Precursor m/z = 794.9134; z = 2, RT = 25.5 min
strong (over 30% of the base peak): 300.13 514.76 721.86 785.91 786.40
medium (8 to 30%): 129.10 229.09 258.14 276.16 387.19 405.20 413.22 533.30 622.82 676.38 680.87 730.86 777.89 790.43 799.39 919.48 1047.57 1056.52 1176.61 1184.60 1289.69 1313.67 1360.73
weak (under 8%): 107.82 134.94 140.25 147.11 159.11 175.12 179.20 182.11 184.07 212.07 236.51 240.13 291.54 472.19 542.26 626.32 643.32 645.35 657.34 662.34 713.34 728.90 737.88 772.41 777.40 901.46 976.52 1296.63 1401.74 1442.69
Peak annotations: 129.10: y1-H2O | 147.11: y1 | 212.07: b2-NH3 | 229.09: b2 | 258.14: y2-H2O | 276.16: y2 | 300.13: b3 | 387.19: y3-H2O | 405.20: y3 | 413.22: b4 | 533.30: y4 | 542.26: b5 | 645.35: y10²⁺ | 657.34: b11²⁺ | 662.34: y5 | 680.87: y11²⁺ | 713.34: b12-NH3²⁺ | 721.86: b12²⁺ | 728.90: y12-H2O²⁺ | 737.88: y12²⁺ | 772.41: y6-H2O | 785.91: prec-H2O²⁺ | 786.40: prec-NH3²⁺ | 790.43: y6 | 799.39: b7 | 901.46: y7-H2O | 919.48: y7 | 1047.57: y8 | 1056.52: b9 | 1176.61: y9 | 1289.69: y10 | 1296.63: b11-NH3 | 1313.67: b11 | 1360.73: y11 | 1442.69: b12
Possible identities:
- NNALEKEKEKEEK | very high, 99%
Modified residues: none; Chemical formula: C66H113N19O26; Calculated monoisotopic mass: 1587.8104 Da; Precursor mass error: +1.2 ppm; Intensity explained: 78%; Bonds covered: 12 of 12; Protein match: Structural maintenance of chromosomes protein 4 (SMC4, Q9NTJ3); Residues: 446-458; Organism: Homo sapiens; Order not shown by the fragments: none

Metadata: Biological source: Homo sapiens. The sample: strain: HCC1143; material: cells; extract: HLA class I bound peptides (immunoprecipitation); method: Q Exactive. Fragmentation was carried out by HCD.